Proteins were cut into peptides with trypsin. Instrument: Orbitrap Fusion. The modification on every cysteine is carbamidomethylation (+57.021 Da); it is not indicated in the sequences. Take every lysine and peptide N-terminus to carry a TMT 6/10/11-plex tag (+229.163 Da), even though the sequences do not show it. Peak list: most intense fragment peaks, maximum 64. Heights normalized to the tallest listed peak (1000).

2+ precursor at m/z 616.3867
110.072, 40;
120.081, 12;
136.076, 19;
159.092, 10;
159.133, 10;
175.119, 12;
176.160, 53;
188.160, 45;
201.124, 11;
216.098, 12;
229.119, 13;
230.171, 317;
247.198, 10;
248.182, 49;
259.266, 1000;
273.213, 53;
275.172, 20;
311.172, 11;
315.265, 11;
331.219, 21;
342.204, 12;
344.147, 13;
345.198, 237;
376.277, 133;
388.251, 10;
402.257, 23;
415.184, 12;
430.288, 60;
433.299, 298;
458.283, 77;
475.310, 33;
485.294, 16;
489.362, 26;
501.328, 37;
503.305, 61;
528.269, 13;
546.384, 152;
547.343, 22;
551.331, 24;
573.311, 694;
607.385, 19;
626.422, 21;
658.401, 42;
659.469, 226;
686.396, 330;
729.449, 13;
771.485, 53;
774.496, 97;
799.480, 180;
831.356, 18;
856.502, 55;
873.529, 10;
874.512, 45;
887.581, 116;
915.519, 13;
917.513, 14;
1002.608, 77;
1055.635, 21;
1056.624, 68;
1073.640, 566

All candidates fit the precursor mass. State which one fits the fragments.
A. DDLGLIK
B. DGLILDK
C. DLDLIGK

Select C (DLDLIGK).

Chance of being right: 0.99
Peak labels: {"b3+": 573.31, "b4+": 686.40, "cleaved tag": 230.17, "y2+": 433.30, "b1+": 345.20, "y4+": 659.47, "b5+": 799.48, "y3+": 546.38, "y1+": 376.28, "y6+": 887.58, "y5+": 774.50, "b2+": 458.28, "a2+": 430.29, "b6+": 856.50, "a5+": 771.49, "a4+": 658.40, "p-H2O++": 607.39, "internal LD": 229.12, "internal LDL": 342.20, "internal LD-CO": 201.12}